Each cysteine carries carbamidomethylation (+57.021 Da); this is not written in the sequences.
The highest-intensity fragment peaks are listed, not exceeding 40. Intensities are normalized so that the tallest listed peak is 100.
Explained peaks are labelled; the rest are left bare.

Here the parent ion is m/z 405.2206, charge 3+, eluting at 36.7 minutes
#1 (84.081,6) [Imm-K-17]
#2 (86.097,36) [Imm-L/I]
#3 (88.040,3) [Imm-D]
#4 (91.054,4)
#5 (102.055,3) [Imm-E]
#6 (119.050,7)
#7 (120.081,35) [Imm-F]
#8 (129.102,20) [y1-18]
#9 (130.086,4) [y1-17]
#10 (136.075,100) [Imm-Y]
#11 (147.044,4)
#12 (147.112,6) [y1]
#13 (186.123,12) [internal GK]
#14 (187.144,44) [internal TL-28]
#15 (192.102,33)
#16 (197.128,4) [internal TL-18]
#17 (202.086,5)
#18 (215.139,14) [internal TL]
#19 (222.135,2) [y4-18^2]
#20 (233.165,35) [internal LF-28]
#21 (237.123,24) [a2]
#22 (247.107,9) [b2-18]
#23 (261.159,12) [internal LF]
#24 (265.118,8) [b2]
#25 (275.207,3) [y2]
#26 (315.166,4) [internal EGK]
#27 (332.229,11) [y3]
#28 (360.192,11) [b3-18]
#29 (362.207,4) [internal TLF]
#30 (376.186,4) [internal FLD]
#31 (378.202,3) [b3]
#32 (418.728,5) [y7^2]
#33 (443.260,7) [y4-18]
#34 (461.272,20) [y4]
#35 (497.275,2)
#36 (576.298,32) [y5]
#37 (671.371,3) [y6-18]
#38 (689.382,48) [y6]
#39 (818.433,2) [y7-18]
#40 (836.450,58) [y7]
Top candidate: YTLFLDEGKK
Conf.: 0.99
Lower-ranked matches: none in contention
Chemical formula: C57H88N12O17 | Precursor error: +0.8 ppm | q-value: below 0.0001 | Protein: Multicopper oxidase (SMACR_03042, A0A8S8ZTW7) | Residues: 340-349 | Neutral mass: 1212.640 Da | Residues whose order the peaks leave open: Y1-T2

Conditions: The biological material was derived from Sordaria macrospora. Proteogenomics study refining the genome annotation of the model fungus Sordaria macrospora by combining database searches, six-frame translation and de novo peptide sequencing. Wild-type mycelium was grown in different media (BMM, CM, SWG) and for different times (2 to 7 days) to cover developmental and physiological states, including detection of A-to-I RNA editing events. The peptides result from digestion with trypsin.